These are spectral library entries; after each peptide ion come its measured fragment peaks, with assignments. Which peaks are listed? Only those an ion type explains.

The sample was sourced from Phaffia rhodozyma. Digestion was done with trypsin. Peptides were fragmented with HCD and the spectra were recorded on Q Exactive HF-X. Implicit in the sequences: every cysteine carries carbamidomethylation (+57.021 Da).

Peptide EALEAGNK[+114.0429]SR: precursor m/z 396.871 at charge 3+
158.09	16 y1-NH3
173.09	32 a2
175.12	50 y1
183.08	46 b2-H2O
201.09	17 b2
262.15	100 y2
296.16	16 b3-H2O
301.16	17 y4-NH3^2
309.67	33 y4^2
329.67	11 y5-NH3^2
338.18	25 y5^2
373.70	30 y6^2
429.21	15 y7-H2O^2
504.29	36 y3
618.33	29 y4
658.32	11 y5-NH3
675.35	40 y5
746.39	35 y6
875.43	13 y7
Reliability: firm, 99%

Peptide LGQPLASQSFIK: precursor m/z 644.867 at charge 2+
120.08	16 imm(F)
129.10	12 y1-H2O
130.09	8 y1-NH3
143.12	26 a2
147.11	15 y1
171.11	78 b2
260.20	5 y2
271.18	12 a3
299.17	29 b3
355.20	5 y6^2
494.30	9 y4
495.78	32 y9^2
550.81	13 y10-H2O^2
709.39	28 y6
780.42	35 y7
893.51	15 y8
990.56	100 y9
Reliability: firm, 99%

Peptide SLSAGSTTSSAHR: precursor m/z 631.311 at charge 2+
110.07	7 imm(H)
131.08	8 int(SA-CO)
159.08	12 int(SA)
173.13	100 a2
175.12	23 y1
201.12	57 b2
216.10	9 int(SAG)
270.14	39 b3-H2O
288.15	22 b3
312.18	6 y2
341.18	14 b4-H2O
383.21	6 y3
452.22	17 y9^2
470.25	8 y4
487.74	15 y10^2
522.25	12 y11-H2O^2
531.25	34 y11^2
557.28	21 y5
587.79	5 y12^2
622.30	6 p-H2O^2
658.33	38 y6
759.37	41 y7
846.41	22 y8
903.43	91 y9
974.46	31 y10
1043.48	5 y11-H2O
1061.50	59 y11
Reliability: firm, 99%

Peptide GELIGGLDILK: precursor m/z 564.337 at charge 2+
129.10	13 y1-H2O
130.09	5 y1-NH3
147.11	13 y1
159.08	19 a2
187.07	63 b2
260.20	16 y2
272.16	11 a3
300.15	57 b3
373.28	11 y3
488.31	6 y4
658.42	11 y6
715.43	100 y7
828.52	38 y8
941.60	8 y9
Reliability: firm, 99%